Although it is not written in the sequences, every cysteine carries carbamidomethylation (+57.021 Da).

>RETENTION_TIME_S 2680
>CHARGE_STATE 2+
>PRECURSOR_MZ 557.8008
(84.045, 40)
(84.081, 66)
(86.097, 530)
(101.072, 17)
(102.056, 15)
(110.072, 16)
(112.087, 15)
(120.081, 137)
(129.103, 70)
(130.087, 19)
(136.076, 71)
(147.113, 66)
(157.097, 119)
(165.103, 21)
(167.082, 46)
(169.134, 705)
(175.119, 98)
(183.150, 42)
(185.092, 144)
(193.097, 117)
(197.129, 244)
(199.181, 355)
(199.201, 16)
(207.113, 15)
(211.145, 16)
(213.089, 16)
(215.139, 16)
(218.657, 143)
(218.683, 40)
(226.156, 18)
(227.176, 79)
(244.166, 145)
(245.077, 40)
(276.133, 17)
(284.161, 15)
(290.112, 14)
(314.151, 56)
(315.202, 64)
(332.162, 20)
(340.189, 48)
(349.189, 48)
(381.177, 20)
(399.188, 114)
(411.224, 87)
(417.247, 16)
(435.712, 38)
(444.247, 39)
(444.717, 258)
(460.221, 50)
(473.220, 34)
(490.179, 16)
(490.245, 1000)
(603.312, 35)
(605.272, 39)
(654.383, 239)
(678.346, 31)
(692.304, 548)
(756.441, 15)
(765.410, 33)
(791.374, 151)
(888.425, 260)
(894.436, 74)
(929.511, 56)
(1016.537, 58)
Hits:
1) LIPVSDPSMR - near certain
Chemical formula: C48H83N13O15S
Protein match: Titin (sls, Q9I7U4)
Position in protein: 1581-1590
Taxon: Drosophila melanogaster
Peak identities: 86.097: imm(L/I), 112.087: imm(R-NH3), 157.097: int(PS-CO), 167.082: int(PS-H2O), 169.134: int(PV-CO), 175.119: y1, 183.150: int(IP-CO), 185.092: int(PS), 197.129: int(PV), 199.181: a2, 211.145: int(IP), 213.089: int(DP), 227.176: b2, 284.161: int(PVS), 399.188: int(PVSD), 435.712: y8-H2O 2+, 444.717: y8 2+, 473.220: y4-NH3, 490.245: y4, 605.272: y5, 692.304: y6, 791.374: y7, 888.425: y8

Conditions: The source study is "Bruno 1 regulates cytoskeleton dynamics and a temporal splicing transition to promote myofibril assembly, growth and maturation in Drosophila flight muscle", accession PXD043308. The sample is from Drosophila melanogaster. Recorded for this sample: material: flight muscle. The peptides come from proteins digested with trypsin. Peptides were fragmented with HCD and the spectra were recorded on Q Exactive HF.